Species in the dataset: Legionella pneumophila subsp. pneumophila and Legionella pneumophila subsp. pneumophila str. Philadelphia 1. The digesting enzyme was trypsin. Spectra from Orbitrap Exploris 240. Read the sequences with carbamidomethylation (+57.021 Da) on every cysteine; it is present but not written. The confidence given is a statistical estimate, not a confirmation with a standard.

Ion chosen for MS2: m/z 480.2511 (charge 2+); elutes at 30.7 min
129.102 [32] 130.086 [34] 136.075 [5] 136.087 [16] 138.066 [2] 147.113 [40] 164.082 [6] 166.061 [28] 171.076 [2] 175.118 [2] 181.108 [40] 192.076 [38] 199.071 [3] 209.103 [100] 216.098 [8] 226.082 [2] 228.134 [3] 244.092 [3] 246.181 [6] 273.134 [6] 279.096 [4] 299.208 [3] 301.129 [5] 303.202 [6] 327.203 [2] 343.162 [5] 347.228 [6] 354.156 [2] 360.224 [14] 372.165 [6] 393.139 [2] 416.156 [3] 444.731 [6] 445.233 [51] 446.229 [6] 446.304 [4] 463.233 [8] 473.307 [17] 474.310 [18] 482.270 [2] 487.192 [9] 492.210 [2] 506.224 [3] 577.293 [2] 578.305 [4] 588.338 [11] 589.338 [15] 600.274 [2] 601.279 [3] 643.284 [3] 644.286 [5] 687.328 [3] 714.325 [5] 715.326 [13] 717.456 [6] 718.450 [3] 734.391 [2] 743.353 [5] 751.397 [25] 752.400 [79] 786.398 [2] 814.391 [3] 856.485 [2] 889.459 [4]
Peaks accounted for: y1 = 147.113; y2 = 246.181; y3 = 303.202; y4 = 360.224; y5 = 473.307; y6 = 588.338; y7 = 751.397; y8²⁺ = 444.731; b2 = 209.103; b3 = 372.165; b4 = 487.192; b5 = 600.274; b7 = 714.325; y1-H2O = 129.102; y1-NH3 = 130.086; b3-H2O = 354.156; a2 = 181.108; internal IGG = 228.134; internal HY-CO = 273.134; internal YD = 279.096; internal HY = 301.129; internal IGGV = 327.203; internal DIGG = 343.162; internal HYD = 416.156; immonium Y = 136.075
ID: AHYDIGGVK [confident, 99%]
PTMs: none | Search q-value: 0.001 | Protein match: Biotin carboxylase (lpg1829, Q5ZUG9) | Position in protein: 431-439 | Taxon: Legionella pneumophila | Precursor neutral mass: 958.488 Da | Cleavage: one end was not made by the enzyme | Stretches of unproven order: none